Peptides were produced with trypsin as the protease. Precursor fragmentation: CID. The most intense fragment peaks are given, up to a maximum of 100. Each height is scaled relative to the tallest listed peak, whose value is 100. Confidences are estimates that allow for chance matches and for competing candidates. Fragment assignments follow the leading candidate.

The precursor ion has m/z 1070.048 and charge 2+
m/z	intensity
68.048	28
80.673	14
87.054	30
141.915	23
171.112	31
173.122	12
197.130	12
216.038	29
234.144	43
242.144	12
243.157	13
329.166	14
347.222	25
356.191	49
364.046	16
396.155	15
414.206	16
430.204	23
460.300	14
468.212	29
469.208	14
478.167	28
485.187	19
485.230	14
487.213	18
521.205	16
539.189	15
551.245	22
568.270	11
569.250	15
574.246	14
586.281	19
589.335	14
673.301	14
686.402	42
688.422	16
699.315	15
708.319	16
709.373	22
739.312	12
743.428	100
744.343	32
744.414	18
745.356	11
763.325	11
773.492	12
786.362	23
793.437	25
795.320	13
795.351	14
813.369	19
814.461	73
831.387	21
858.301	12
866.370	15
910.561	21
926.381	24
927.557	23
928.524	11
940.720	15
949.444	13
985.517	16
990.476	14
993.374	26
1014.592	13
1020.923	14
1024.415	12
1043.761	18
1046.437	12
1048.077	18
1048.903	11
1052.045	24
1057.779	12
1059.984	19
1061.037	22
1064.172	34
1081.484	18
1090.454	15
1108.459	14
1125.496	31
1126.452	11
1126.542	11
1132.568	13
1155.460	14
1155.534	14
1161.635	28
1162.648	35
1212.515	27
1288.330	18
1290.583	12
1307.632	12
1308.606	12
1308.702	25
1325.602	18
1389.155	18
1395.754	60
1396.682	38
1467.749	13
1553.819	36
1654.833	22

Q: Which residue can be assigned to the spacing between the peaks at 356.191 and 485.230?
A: Taking the difference yields 129.039, in agreement with glutamate (E), residue mass 129.043.

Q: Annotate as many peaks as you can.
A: 87.054 = immonium N | 171.112 = b2 | 234.144 = y2 | 347.222 = y3 | 356.191 = b4 | 468.212 = b5-NH3 | 469.208 = internal SFFS | 485.230 = b5 | 568.270 = b6-H2O | 569.250 = b6-NH3 | 586.281 = b6 | 686.402 = y6 | 743.428 = y7 | 744.343 = b8 | 813.369 = b9-H2O | 814.461 = y8 | 831.387 = b9 | 927.557 = y9 | 1014.592 = y10 | 1061.037 = p-H2O++ | 1161.635 = y11 | 1162.648 = y11 isotope | 1307.632 = b13-H2O | 1308.606 = b13-NH3 | 1308.702 = y12 | 1395.754 = y13 | 1396.682 = b14 | 1553.819 = y15

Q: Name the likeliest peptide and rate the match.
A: AVANETSASFFSIAGPEIISK
Match probability: 0.99

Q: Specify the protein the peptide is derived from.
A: AAA family ATPase (aaa, I3R764), residues 242 to 262.

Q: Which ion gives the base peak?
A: At m/z 743.428 the ion is y7, which denotes the last 7 residues (GPEIISK), charge 1+.

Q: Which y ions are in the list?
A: y2, y3, y6, y7, y8, y9, y10, y11, y12, y13 and y15.